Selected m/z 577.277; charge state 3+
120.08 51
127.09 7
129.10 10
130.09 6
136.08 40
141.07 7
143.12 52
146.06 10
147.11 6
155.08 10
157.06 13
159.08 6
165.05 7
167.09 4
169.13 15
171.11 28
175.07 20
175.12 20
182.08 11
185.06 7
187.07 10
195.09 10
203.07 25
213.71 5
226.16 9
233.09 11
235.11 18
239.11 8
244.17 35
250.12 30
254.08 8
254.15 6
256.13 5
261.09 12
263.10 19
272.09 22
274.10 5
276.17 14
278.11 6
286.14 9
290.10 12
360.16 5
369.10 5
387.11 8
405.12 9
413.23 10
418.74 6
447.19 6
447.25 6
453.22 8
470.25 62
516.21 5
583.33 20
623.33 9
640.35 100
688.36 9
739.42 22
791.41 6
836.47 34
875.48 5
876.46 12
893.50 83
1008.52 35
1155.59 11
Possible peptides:
#1 VADSSDFDGPVGIGHTR 0.99
Chemical formula: C73H112N22O27
Matched intensity: 73%
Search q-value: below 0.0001
Protein: Glutamine--fructose-6-phosphate aminotransferase [isomerizing] (glmS, P64227)
Organism: Staphylococcus aureus
Measured neutral mass: 1728.809 Da
Assigned peaks: 120.08 immonium F, 127.09 int(GP-CO), 143.12 a2, 155.08 int(GP), 157.06 int(SS-H2O), 159.08 int(AD-CO), 167.09 int(GH-CO), 171.11 b2, 175.07 int(SS), 175.12 y1, 185.06 int(DS-H2O), 187.07 int(AD), 195.09 int(GH), 203.07 int(DS), 235.11 int(DF-CO), 239.11 int(HT), 254.15 int(GPV), 263.10 int(DF), 272.09 int(DSS-H2O), 274.10 int(ADS), 276.17 y2, 286.14 b3, 290.10 int(DSS), 405.12 int(DSSD), 413.23 y3, 418.74 y8^2+, 447.25 y9^2+, 453.22 y4-NH3, 470.25 y4, 583.33 y5, 623.33 y6-NH3, 640.35 y6, 739.42 y7, 836.47 y8, 875.48 y9-H2O, 893.50 y9, 1008.52 y10, 1155.59 y11

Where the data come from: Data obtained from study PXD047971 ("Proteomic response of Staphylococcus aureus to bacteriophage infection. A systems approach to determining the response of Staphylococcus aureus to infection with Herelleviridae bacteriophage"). Sample: Staphylococcus aureus. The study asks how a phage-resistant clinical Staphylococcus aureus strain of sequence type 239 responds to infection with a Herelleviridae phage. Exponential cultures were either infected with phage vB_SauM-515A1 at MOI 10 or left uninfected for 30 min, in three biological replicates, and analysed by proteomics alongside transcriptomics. Sample details: strain: SA191REV (sequence type 239); material: cells; medium: LB. Peptides were produced with trypsin as the protease. Instrument used: Q Exactive HF.